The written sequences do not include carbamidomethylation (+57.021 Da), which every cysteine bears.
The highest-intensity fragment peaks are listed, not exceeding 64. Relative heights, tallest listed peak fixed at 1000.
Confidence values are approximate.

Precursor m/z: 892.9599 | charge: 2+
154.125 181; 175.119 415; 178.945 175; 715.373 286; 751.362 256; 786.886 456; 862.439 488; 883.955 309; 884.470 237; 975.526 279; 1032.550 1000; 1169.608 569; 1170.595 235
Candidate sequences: {"VIACATHGIFSGPAVER": "secure, 99%"}
Modified residues: only the fixed ones
Elemental formula: C78H125N23O23S
Intensity explained: 83%
Bonds covered: 8 of 16
Species: Aquifex aeolicus
Observed mass: 1783.905 Da
Residues the ladder does not order: V1-I2, C4-T6, S11-E16
Marked peaks: 1032.550: y10 | 1169.608: y11 | 862.439: y8 | 786.886: y15²⁺ | 175.119: y1 | 883.955: precursor-H2O²⁺ | 715.373: y7 | 975.526: y9 | 751.362: y14²⁺

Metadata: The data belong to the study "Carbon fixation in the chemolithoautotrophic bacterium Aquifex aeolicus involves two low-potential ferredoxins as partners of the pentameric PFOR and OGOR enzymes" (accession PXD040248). Taxon: Aquifex aeolicus. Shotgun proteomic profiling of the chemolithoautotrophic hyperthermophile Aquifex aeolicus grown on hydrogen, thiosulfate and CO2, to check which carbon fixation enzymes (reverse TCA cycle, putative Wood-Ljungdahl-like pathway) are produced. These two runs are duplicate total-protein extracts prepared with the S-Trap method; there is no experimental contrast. Experimental condition: strain: VF5; material: cells; medium: SME mineral medium with thiosulfate under H2/CO2; time: late exponential phase; extract: total protein extract (5% SDS), S-Trap digestion. Proteolysis: trypsin. The mass spectrometer used was Q Exactive, with HCD as the fragmentation method.